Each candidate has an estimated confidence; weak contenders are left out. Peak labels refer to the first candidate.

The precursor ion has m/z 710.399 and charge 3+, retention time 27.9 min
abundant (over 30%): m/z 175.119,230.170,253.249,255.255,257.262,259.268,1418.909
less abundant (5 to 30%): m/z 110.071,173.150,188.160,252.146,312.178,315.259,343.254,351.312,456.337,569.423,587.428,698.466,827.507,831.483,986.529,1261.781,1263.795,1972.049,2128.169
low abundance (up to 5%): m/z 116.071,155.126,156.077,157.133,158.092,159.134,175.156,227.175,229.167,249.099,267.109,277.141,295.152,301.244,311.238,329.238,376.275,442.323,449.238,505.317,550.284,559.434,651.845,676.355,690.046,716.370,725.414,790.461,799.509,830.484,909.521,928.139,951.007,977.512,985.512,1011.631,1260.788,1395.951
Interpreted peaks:
175.119 → y(1) +R
312.178 → y(2) +H
449.238 → y(3) +H
550.284 → y(4) +T
651.845 → y(8)^2+
716.370 → y(9)^2+ +E
343.254 → b(1) +(tmt)-I
456.337 → b(2) +L
569.423 → b(3) +L
698.466 → b(4) +E
827.507 → b(5) +E
790.461 → b(9)^2+
158.092 → y(1)-NH3
295.152 → y(2)-NH3
315.259 → a(1)
799.509 → a(5)
110.071 → imm(H)
230.170 → whole tag
Proposed sequence: (tmt)-ILLEEHEK(tmt)ETHHR [very strong, 99%]
Modifications: a TMT 6/10/11-plex tag on the N-terminus and a TMT 6/10/11-plex tag on K8
Molecular formula: C88[13C]8H155N25[15N]2O27
Calculated monoisotopic mass: 2128.1795 Da
Explained intensity: 28%
Cleavages seen: 9 of 12
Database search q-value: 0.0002

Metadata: Derived from Lathyrus oleraceus subsp. oleraceus. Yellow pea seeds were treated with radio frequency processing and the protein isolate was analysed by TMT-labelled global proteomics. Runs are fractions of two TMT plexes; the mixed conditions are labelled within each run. Sample details: material: seed protein isolate. Proteolysis: trypsin. Note that the instrument was Q Exactive.